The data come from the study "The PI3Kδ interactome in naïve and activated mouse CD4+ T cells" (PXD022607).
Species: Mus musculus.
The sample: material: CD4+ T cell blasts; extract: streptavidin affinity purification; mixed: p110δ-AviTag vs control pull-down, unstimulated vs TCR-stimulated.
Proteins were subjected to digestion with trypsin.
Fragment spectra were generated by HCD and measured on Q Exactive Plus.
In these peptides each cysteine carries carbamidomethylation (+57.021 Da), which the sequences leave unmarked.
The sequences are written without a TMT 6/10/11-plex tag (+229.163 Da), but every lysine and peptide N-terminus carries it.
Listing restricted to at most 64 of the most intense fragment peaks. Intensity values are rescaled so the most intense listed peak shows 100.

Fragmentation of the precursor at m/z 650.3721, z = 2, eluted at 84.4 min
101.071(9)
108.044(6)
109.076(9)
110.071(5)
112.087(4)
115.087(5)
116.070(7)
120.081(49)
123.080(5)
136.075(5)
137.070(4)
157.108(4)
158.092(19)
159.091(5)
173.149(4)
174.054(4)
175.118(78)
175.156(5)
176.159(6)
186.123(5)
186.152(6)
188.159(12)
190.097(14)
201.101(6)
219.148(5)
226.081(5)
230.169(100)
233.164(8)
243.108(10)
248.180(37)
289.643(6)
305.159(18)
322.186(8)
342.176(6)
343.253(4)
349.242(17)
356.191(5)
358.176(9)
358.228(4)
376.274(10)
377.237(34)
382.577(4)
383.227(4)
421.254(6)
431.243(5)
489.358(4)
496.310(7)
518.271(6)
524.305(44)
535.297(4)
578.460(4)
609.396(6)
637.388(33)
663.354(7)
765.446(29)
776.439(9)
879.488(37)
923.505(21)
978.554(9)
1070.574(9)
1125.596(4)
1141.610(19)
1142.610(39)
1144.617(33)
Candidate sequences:
#1 FFIQNVFR, confident, 99%
Formula: C61[13C]4H95N14[15N]O13 | Error: -3.2 ppm | Bonds covered: 7 of 7 | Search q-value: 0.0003 | From protein: Isoleucine--tRNA ligase, cytoplasmic (Iars1, Q8BU30) | Location: 662-669 | Taxon: Mus musculus | Observed mass: 1298.730 Da
Fragment matches: 101.071 imm. Q; 112.087 imm. R-NH3; 120.081 imm. F; 157.108 y1-H2O; 158.092 y1-NH3; 175.118 y1; 230.169 cleaved tag; 243.108 int. QN; 305.159 y2-NH3; 322.186 y2; 342.176 int. QNV; 349.242 a1; 356.191 int. IQN; 377.237 b1; 421.254 y3; 496.310 a2; 518.271 y4-NH3; 524.305 b2; 535.297 y4; 609.396 a3; 637.388 b3; 663.354 y5; 765.446 b4; 776.439 y6; 879.488 b5; 923.505 y7; 978.554 b6